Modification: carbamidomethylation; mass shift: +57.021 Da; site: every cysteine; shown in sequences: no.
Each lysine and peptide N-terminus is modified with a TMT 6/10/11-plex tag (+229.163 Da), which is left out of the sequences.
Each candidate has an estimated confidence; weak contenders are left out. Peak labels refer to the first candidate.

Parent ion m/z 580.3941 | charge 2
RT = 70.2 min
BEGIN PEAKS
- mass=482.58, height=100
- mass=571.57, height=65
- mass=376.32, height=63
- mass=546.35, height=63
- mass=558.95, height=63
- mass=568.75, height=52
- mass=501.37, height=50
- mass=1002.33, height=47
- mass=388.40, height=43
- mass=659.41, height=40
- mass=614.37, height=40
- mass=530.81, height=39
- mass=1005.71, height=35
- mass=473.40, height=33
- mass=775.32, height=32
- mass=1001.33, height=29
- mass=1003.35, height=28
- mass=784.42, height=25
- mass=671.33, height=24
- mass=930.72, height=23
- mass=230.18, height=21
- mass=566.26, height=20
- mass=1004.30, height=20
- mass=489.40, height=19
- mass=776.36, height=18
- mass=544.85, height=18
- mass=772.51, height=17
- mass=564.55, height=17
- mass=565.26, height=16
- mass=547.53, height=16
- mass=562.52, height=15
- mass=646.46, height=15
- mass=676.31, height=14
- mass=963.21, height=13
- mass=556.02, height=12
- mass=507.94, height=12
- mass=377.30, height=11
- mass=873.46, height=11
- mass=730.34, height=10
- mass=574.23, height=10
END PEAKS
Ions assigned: 571.57 -> parent-H2O²⁺ | 376.32 -> y1 | 546.35 -> y3 | 501.37 -> b3 | 388.40 -> b2 | 659.41 -> y4 | 614.37 -> b4 | 473.40 -> a3 | 784.42 -> b6 | 671.33 -> b5 | 489.40 -> y2 | 772.51 -> y5 | 547.53 -> y3 iso1 | 377.30 -> y1 iso1 | 873.46 -> y6
Proposed sequence: GTLLGLK (prob. 70%); alternatively GTIIGIK (prob. 25%)
Leucine and isoleucine cannot be told apart here.
Neutral mass: 1158.774 Da

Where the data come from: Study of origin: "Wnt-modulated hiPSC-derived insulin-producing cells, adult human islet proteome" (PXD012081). Species of origin: Homo sapiens. Conditions of this sample: run type: fraction series; material: hiPSC-derived pancreatic endocrine cells and adult pancreatic islets (mixed in TMT pool); extract: basic pH reversed-phase peptide fraction. The proteins had been digested by trypsin. Acquired on Orbitrap Fusion with CID. Fragment tolerance: 0.5 m/z.